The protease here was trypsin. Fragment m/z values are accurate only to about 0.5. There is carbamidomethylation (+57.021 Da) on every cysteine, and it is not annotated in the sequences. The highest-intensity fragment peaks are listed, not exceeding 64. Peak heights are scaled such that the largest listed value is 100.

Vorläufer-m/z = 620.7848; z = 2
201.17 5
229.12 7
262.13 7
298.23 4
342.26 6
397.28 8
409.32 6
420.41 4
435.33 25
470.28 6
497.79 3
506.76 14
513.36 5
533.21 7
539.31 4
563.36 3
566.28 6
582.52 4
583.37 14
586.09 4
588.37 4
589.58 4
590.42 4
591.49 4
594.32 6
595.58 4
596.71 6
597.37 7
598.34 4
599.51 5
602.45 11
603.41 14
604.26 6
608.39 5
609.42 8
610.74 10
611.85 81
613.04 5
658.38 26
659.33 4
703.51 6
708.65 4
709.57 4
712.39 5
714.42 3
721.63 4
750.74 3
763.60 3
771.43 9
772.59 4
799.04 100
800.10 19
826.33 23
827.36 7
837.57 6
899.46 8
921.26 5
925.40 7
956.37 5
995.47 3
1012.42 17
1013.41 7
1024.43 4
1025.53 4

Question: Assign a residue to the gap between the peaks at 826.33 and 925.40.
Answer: Peak-to-peak difference 99.07; matches valine (V), residue mass 99.07.

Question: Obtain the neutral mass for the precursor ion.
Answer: Result 1239.555 Da; calc: (m/z − 1.00728) × 2.

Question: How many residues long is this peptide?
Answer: It has 11 residues.

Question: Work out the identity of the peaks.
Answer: 409.32: y3, 712.39: y6, 826.33: y7, 925.40: y8, 1012.42: y9, 506.76: y9++, 397.28: b4-H2O, 201.17: a2, 611.85: parent-H2O++, 827.36: y7 isotope, 1013.41: y9 isotope

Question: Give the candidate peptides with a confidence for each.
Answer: DLSVNDGMYAR
Match probability: 0.99

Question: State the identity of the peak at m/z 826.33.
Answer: The ion at m/z 826.33 is y7, corresponding to the last 7 residues (NDGMYAR), charge 1+.

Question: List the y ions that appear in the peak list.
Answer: y3, y6, y7, y8 and y9.

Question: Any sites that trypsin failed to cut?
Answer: No site was missed.